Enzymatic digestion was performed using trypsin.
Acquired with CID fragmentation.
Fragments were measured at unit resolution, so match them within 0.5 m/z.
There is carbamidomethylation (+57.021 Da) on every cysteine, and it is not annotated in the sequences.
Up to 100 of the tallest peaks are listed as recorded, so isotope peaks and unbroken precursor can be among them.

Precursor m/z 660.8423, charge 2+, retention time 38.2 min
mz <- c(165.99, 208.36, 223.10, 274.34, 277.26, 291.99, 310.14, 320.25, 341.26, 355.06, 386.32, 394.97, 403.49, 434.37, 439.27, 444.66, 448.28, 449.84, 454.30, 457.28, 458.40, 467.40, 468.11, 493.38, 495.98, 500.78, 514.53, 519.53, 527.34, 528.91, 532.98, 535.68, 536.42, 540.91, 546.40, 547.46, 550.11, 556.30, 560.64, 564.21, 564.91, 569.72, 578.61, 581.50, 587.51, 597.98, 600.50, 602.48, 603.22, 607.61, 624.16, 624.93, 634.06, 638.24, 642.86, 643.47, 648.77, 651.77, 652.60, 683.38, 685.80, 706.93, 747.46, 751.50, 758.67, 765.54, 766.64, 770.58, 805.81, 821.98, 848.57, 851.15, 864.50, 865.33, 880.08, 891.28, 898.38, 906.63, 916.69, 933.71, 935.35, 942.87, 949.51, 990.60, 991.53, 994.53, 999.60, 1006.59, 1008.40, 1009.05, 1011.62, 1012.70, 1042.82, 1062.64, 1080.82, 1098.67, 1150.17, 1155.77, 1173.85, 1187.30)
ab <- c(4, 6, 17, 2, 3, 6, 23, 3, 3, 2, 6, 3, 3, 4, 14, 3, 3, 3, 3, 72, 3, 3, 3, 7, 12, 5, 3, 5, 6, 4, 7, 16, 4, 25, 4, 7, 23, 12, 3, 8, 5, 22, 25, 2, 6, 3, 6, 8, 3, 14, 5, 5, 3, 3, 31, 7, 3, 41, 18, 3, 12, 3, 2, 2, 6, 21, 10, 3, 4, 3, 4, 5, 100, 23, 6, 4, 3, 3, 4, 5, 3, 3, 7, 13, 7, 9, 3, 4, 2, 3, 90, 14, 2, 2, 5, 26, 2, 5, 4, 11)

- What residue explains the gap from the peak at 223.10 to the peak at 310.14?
  Delta = 87.04; match: serine (S) (residue mass 87.03).

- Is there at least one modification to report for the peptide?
  The answer is no.

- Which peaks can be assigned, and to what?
  864.50 b8 | 1011.62 b9 | 457.28 y4 | 651.77 p-H2O(2+) | 1098.67 b10 | 578.61 b11(2+) | 865.33 b8 M+1 | 310.14 y3 | 550.11 b10(2+) | 765.54 b7 | 223.10 y2 | 1012.70 b9 M+1 | 439.27 y4-H2O | 556.30 y5 | 766.64 b7 M+1 | 1155.77 b11 | 458.40 y4 M+1 | 747.46 b7-H2O

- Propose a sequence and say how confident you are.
  IGAIHCIVFSGF
Probability: 99%
Also possible: none in contention

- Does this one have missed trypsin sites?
  Missed cleavages: none.

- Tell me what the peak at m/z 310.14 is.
  Ion: y3. m/z: 310.14. Corresponds to the last 3 residues (SGF), charge 1+.